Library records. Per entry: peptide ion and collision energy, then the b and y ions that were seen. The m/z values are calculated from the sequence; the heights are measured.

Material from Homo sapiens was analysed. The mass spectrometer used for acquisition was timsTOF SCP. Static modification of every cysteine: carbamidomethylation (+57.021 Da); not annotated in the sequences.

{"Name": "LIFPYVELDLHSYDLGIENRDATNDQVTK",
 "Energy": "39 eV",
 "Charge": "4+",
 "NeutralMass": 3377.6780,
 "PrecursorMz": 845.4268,
 "peaks": [[227.175, 957, "b2"], [347.229, 971, "y3"], [374.244, 586, "b3"], [475.287, 471, "y4"], [631.310, 779, "y11 2+"], [704.357, 150, "y6"], [733.428, 1000, "b6"], [752.374, 450, "y13 2+"], [837.426, 500, "y15 2+"], [976.471, 686, "y17 2+"], [1088.517, 671, "y19 2+"], [1090.582, 64, "b9"]]}

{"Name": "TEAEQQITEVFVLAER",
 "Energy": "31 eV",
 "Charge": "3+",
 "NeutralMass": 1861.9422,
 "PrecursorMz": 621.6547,
 "peaks": [[375.199, 1000, "y3"], [488.283, 931, "y4"], [687.294, 480, "b6"], [734.420, 647, "y6"], [800.378, 539, "b7"], [833.488, 500, "y7"], [881.455, 196, "y15 2+"], [1030.469, 569, "b9"]]}

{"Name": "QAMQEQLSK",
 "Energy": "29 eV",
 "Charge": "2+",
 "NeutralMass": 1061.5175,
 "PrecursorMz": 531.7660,
 "peaks": [[331.143, 467, "b3"], [347.229, 1000, "y3"], [475.287, 588, "y4"], [604.330, 321, "y5"], [716.303, 206, "b6"], [732.389, 588, "y6"], [863.429, 388, "y7"], [934.466, 448, "y8"]]}

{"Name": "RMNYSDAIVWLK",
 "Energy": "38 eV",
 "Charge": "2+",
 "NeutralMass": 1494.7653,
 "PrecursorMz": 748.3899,
 "peaks": [[260.197, 860, "y2"], [446.276, 1000, "y3"], [767.314, 832, "b6"], [838.351, 790, "b7"], [951.435, 406, "b8"], [1050.504, 378, "b9"]]}

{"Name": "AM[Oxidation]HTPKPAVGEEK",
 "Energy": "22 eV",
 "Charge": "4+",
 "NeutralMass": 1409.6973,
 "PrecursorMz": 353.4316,
 "peaks": [[276.155, 324, "y2"], [341.671, 653, "b6 2+"], [356.139, 682, "b3"], [405.198, 526, "y3"], [429.240, 566, "y8 2+"], [457.186, 405, "b4"], [462.219, 1000, "y4"], [475.250, 532, "b9 2+"], [561.288, 335, "y5"], [632.325, 202, "y6"]]}

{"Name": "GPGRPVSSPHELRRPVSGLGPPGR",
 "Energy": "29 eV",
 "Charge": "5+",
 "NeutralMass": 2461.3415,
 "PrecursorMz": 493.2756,
 "peaks": [[329.193, 659, "y3"], [368.204, 563, "b4"], [426.246, 481, "y4"], [483.267, 815, "y5"], [486.754, 763, "b10 2+"], [651.357, 1000, "b7"], [740.405, 415, "y8"]]}

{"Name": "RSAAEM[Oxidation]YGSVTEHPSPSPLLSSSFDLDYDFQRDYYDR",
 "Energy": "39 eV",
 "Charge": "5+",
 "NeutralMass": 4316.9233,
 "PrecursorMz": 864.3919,
 "peaks": [[386.215, 341, "b4"], [485.208, 472, "b9 2+"], [515.257, 681, "b5"], [581.767, 368, "y8 2+"], [616.273, 511, "y4"], [662.293, 363, "b6"], [718.317, 709, "b13 2+"], [810.360, 368, "b15 2+"], [887.401, 319, "y6"], [892.382, 539, "y13 2+"], [902.402, 593, "b17 2+"], [965.916, 593, "y14 2+"], [1007.470, 1000, "b19 2+"], [1009.432, 610, "y15 2+"], [1052.948, 385, "y16 2+"], [1064.012, 489, "b20 2+"], [1096.464, 275, "y17 2+"], [1153.006, 478, "y18 2+"], [1298.568, 258, "b12"]]}

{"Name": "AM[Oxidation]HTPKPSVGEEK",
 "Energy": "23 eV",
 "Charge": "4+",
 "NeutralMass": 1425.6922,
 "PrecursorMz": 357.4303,
 "peaks": [[356.139, 389, "b3"], [405.198, 344, "y3"], [433.713, 1000, "b8 2+"], [437.237, 475, "y8 2+"], [457.186, 374, "b4"], [462.219, 409, "y4"], [576.279, 520, "b11 2+"], [648.320, 318, "y6"], [682.334, 364, "b6"], [745.373, 242, "y7"]]}

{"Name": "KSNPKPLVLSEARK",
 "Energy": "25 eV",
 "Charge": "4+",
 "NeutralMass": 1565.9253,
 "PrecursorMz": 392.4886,
 "peaks": [[503.294, 985, "y4"], [555.325, 643, "b5"], [590.326, 971, "y5"], [632.867, 635, "b12 2+"], [703.410, 1000, "y6"]]}

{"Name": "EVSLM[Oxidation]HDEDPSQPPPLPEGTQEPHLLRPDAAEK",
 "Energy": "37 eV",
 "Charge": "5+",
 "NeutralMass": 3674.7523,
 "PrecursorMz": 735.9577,
 "peaks": [[630.309, 1000, "y6"], [688.370, 401, "y12 2+"], [895.955, 782, "y16 2+"], [899.495, 253, "y8"], [1072.425, 317, "b9"]]}